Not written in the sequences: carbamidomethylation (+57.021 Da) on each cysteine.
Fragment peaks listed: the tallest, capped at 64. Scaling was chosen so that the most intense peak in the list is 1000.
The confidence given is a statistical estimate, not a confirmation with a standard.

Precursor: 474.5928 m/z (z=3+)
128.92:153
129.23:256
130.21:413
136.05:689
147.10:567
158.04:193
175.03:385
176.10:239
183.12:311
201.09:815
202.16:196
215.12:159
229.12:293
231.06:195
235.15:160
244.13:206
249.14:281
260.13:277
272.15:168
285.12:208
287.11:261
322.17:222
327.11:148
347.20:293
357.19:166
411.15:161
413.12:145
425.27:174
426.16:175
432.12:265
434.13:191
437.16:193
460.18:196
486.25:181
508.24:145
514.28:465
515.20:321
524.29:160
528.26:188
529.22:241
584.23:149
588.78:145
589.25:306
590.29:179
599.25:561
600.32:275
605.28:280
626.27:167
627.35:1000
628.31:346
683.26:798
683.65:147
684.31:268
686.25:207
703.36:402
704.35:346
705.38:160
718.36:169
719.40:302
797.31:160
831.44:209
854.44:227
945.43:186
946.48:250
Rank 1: VEFTNKNELSIK, probability 99%
Elemental formula: C63H104N16O21; Calculated mass: 1420.7562 Da; Precursor mass error: +0.3 ppm; Bonds covered: 8 of 11; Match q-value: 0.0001; Neutral mass: 1420.757 Da; Order not fixed by the main ion series: V1-E2, T4-N5, E8-L9
Fragment ions:
128.92:153 ?
129.23:256 ?
130.21:413 ?
136.05:689 ?
147.10:567 y_1
158.04:193 ?
175.03:385 ?
176.10:239 ?
183.12:311 ?
201.09:815 a_2
202.16:196 ?
215.12:159 ?
229.12:293 b_2
231.06:195 ?
235.15:160 ?
244.13:206 ?
249.14:281 ?
260.13:277 y_2
272.15:168 ?
285.12:208 ?
287.11:261 ?
322.17:222 ?
327.11:148 ?
347.20:293 y_3
357.19:166 ?
411.15:161 ?
413.12:145 ?
425.27:174 ?
426.16:175 ?
432.12:265 ?
434.13:191 ?
437.16:193 ?
460.18:196 y_4 or b_4-NH3
486.25:181 ?
508.24:145 ?
514.28:465 ?
515.20:321 ?
524.29:160 y_9^2
528.26:188 ?
529.22:241 b_9-H2O^2
584.23:149 ?
588.78:145 ?
589.25:306 y_5
590.29:179 ?
599.25:561 ?
600.32:275 ?
605.28:280 ?
626.27:167 ?
627.35:1000 ?
628.31:346 ?
683.26:798 ?
683.65:147 ?
684.31:268 ?
686.25:207 ?
703.36:402 y_6
704.35:346 ?
705.38:160 ?
718.36:169 ?
719.40:302 b_6
797.31:160 ?
831.44:209 y_7
854.44:227 ?
945.43:186 y_8 or b_8-NH3
946.48:250 ?

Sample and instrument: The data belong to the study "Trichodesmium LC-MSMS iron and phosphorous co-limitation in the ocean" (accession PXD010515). This one is from Trichodesmium erythraeum IMS101. The sample: strain: IMS101. The enzyme used for digestion was trypsin. For these measurements the instrument was Orbitrap Fusion. MS2 resolution: low (0.5 m/z tolerance).